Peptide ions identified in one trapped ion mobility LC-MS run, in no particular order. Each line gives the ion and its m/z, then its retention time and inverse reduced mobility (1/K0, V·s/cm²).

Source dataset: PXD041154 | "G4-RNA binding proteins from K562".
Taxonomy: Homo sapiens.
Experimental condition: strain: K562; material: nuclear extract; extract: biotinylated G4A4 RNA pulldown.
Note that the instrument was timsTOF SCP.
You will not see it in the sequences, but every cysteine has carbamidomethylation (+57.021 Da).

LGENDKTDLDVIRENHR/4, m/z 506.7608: 16.5 min, 1/K0 0.757
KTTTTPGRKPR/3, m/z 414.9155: 3.6 min, 1/K0 0.615
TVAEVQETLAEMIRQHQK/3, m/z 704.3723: 32.8 min, 1/K0 0.940
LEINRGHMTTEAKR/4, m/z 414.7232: 10.1 min, 1/K0 0.728
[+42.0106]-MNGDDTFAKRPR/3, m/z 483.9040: 16.3 min, 1/K0 0.769
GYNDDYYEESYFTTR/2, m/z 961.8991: 28.9 min, 1/K0 1.127
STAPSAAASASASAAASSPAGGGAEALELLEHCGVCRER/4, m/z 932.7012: 31.3 min, 1/K0 1.138
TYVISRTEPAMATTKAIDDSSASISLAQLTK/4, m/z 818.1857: 31.2 min, 1/K0 1.076
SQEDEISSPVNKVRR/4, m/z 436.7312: 13.6 min, 1/K0 0.726
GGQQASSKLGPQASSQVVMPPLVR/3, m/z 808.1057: 25.2 min, 1/K0 1.049
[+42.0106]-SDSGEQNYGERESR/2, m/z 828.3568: 11.3 min, 1/K0 1.012
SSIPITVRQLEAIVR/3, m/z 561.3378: 35.9 min, 1/K0 0.778
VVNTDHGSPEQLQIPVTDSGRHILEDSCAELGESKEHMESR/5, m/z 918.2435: 27.6 min, 1/K0 1.085
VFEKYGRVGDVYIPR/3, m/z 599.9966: 22.7 min, 1/K0 0.875
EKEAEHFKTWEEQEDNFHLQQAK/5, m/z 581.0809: 21.2 min, 1/K0 0.871
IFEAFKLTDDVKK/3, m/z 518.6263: 25.1 min, 1/K0 0.781
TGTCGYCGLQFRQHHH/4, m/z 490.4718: 13.6 min, 1/K0 0.746
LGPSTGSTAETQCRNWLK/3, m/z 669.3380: 20.7 min, 1/K0 0.862
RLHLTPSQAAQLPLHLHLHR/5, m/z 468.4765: 22.6 min, 1/K0 0.771
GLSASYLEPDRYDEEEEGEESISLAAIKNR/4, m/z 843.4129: 30.4 min, 1/K0 1.020
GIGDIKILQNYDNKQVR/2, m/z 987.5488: 24.8 min, 1/K0 1.192
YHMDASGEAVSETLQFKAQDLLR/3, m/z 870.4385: 32.7 min, 1/K0 0.989
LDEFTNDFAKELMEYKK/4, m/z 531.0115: 33.9 min, 1/K0 0.780
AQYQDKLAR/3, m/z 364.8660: 10.5 min, 1/K0 0.702
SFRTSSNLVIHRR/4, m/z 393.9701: 12.7 min, 1/K0 0.676
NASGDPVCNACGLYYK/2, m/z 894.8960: 22.1 min, 1/K0 1.070
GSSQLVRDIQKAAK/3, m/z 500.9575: 18.3 min, 1/K0 0.793
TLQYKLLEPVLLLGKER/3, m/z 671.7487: 35.6 min, 1/K0 0.974
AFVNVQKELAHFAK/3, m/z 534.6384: 27.4 min, 1/K0 0.796
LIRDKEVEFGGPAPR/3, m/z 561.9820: 16.3 min, 1/K0 0.849
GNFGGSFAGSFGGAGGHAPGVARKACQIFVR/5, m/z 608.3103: 27.0 min, 1/K0 0.929
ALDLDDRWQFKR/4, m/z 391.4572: 24.3 min, 1/K0 0.717
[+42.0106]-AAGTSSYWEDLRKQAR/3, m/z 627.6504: 26.4 min, 1/K0 0.864
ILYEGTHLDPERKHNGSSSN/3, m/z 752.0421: 13.9 min, 1/K0 0.915
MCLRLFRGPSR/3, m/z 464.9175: 21.0 min, 1/K0 0.736
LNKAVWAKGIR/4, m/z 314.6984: 15.2 min, 1/K0 0.663
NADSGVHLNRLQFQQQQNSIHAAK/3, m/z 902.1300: 17.8 min, 1/K0 1.060
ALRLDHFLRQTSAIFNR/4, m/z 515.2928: 32.4 min, 1/K0 0.827
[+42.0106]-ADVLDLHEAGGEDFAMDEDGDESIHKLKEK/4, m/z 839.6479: 28.8 min, 1/K0 1.001
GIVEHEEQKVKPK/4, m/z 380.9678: 10.2 min, 1/K0 0.676
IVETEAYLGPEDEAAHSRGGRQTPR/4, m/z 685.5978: 16.3 min, 1/K0 0.926
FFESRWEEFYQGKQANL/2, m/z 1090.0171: 32.1 min, 1/K0 1.211
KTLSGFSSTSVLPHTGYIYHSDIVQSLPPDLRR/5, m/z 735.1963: 29.8 min, 1/K0 0.987
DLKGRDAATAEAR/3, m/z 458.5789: 8.2 min, 1/K0 0.739
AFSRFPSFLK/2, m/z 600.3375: 28.3 min, 1/K0 0.917
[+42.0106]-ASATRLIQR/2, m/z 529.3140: 19.2 min, 1/K0 0.871
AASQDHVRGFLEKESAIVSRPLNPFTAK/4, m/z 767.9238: 30.1 min, 1/K0 0.998
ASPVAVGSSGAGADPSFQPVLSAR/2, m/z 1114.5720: 27.6 min, 1/K0 1.204
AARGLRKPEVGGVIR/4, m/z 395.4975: 12.6 min, 1/K0 0.771
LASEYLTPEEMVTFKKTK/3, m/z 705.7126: 25.8 min, 1/K0 0.898
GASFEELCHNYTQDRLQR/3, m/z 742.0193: 22.5 min, 1/K0 0.904
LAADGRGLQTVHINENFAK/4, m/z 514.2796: 21.4 min, 1/K0 0.835
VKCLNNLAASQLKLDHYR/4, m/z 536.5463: 20.5 min, 1/K0 0.805
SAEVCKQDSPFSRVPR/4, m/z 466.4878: 16.5 min, 1/K0 0.796
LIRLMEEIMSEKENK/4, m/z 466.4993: 30.2 min, 1/K0 0.780
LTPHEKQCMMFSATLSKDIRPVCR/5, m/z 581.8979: 22.8 min, 1/K0 0.867
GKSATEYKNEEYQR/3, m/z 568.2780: 8.8 min, 1/K0 0.806
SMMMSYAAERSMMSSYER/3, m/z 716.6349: 28.5 min, 1/K0 0.935
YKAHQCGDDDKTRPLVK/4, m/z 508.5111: 7.2 min, 1/K0 0.786
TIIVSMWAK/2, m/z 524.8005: 30.9 min, 1/K0 0.842
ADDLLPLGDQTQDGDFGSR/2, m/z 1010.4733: 30.8 min, 1/K0 1.155
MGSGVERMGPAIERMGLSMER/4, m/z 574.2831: 29.2 min, 1/K0 0.913
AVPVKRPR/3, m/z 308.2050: 6.1 min, 1/K0 0.627
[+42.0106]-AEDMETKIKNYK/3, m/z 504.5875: 21.0 min, 1/K0 0.787
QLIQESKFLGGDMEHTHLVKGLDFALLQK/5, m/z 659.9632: 33.1 min, 1/K0 0.969